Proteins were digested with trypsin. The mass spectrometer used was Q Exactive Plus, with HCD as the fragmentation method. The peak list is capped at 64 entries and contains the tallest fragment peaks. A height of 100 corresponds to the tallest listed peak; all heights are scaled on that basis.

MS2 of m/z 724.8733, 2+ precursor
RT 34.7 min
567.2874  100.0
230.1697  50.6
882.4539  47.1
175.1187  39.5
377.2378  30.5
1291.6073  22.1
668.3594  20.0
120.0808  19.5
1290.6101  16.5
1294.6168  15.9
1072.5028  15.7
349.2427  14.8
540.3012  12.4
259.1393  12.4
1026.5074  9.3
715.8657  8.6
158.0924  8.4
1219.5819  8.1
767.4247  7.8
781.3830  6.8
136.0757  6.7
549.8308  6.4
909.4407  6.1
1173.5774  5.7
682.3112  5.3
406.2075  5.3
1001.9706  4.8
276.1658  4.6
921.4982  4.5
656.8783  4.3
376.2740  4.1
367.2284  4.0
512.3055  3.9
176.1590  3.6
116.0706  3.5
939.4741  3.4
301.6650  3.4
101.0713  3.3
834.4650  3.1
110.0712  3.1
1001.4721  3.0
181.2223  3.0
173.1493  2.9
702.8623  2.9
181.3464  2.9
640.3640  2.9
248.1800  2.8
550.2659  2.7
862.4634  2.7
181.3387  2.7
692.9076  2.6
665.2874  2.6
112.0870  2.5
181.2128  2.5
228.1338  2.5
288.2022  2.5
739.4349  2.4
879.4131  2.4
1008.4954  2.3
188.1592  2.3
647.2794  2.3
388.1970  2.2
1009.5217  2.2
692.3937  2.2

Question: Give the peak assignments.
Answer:
ion	m/z
immonium Q	101.0713
immonium R-NH3	112.0870
immonium F	120.0808
immonium Y	136.0757
y1-NH3	158.0924
y1	175.1187
int. QV	228.1338
whole tag	230.1697
y2-NH3	259.1393
y2	276.1658
a1	349.2427
b1	377.2378
y3-NH3	406.2075
a2	512.3055
b2	540.3012
y5-NH3	550.2659
y5	567.2874
a3	640.3640
y6-NH3	665.2874
b3	668.3594
y6	682.3112
parent-H2O++	715.8657
a4	739.4349
b4	767.4247
y7	781.3830
b5	882.4539
y8	909.4407
b6	939.4741
b7-H2O	1008.4954
b7	1026.5074
y9	1072.5028
b8	1173.5774

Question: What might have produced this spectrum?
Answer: (tmt)-FYQVDGSFTR
How sure: very strong

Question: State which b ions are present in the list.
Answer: b1, b2, b3, b4, b5, b6, b7 and b8.

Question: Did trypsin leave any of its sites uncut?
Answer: The peptide contains none.

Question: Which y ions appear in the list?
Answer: y1, y2, y5, y6, y7, y8 and y9.